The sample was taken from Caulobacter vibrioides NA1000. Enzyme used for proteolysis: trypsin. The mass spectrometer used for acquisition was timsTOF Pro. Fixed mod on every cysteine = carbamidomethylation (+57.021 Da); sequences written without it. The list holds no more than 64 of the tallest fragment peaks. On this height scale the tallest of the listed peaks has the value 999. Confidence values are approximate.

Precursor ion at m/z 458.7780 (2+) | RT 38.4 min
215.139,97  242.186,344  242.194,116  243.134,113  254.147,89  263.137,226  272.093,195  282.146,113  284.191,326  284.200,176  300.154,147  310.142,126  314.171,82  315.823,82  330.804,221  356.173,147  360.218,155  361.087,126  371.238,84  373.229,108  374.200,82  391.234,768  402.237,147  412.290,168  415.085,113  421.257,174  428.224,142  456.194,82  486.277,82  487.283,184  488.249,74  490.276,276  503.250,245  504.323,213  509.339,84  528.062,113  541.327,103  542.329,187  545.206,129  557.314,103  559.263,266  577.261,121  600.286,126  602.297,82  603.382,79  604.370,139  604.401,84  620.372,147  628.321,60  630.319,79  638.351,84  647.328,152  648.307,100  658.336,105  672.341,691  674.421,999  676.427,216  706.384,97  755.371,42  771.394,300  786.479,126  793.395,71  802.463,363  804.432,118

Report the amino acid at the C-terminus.
Phenylalanine, written F.

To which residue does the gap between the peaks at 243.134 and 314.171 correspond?
For a gap of 71.037, the match is alanine (A), with residue mass 71.037.

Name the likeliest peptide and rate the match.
{"IEAVIKPF": "confident, 99%"}

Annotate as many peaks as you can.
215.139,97[a2]  242.186,344[none]  242.194,116[none]  243.134,113[b2]  254.147,89[none]  263.137,226[y2]  272.093,195[none]  282.146,113[internal-EAV-H2O]  284.191,326[none]  284.200,176[none]  300.154,147[internal-EAV]  310.142,126[none]  314.171,82[b3]  315.823,82[none]  330.804,221[none]  356.173,147[none]  360.218,155[none]  361.087,126[none]  371.238,84[none]  373.229,108[none]  374.200,82[none]  391.234,768[y3]  402.237,147[y7 2+]  412.290,168[internal-AVIK]  415.085,113[none]  421.257,174[none]  428.224,142[none]  456.194,82[none]  486.277,82[none]  487.283,184[none]  488.249,74[none]  490.276,276[none]  503.250,245[none]  504.323,213[y4]  509.339,84[none]  528.062,113[none]  541.327,103[none]  542.329,187[none]  545.206,129[none]  557.314,103[none]  559.263,266[none]  577.261,121[none]  600.286,126[none]  602.297,82[none]  603.382,79[y5]  604.370,139[none]  604.401,84[none]  620.372,147[none]  628.321,60[none]  630.319,79[none]  638.351,84[none]  647.328,152[none]  648.307,100[none]  658.336,105[none]  672.341,691[none]  674.421,999[y6]  676.427,216[none]  706.384,97[none]  755.371,42[none]  771.394,300[none]  786.479,126[none]  793.395,71[none]  802.463,363[none]  804.432,118[none]

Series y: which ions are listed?
y2, y3, y4, y5, y6 and y7.

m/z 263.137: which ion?
m/z 263.137 is identified as y2, representing the last 2 residues (PF), charge 1+.

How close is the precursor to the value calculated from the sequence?
Theoretical m/z 458.7788; mass error -1.6 ppm.